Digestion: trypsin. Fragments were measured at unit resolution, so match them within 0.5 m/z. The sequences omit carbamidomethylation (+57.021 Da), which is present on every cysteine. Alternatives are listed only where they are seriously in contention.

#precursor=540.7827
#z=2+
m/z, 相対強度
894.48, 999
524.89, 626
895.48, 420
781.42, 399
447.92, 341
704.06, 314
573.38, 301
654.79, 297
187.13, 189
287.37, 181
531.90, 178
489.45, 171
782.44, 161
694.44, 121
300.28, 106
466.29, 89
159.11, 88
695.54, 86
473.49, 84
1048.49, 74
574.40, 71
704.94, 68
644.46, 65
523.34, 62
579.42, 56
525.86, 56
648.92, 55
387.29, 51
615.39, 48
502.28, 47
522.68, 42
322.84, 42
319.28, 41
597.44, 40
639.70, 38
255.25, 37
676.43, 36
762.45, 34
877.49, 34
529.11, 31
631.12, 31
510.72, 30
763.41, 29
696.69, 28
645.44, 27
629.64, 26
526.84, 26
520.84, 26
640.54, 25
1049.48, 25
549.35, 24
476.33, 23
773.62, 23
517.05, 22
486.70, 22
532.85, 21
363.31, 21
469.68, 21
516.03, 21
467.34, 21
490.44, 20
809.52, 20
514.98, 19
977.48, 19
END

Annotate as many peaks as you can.
| m/z | ion |
|---|---|
| 159.11 | a2 |
| 187.13 | b2 |
| 300.28 | b3 |
| 319.28 | y3 |
| 387.29 | b4 |
| 447.92 | y8++ |
| 466.29 | y4 |
| 467.34 | y4 M+1 |
| 502.28 | b5 |
| 531.90 | precursor-H2O++ |
| 579.42 | y5 |
| 597.44 | b6-H2O |
| 615.39 | b6 |
| 676.43 | y6-H2O |
| 694.44 | y6 |
| 762.45 | b7 |
| 781.42 | y7 |
| 782.44 | y7 M+1 |
| 894.48 | y8 |
| 895.48 | y8 M+1 |

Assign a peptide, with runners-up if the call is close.
SVISDIFDGK - very high

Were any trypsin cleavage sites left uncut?
There are none.

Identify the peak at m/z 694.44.
Identity of m/z 694.44: y6 - the last 6 residues (DIFDGK), charge 1+.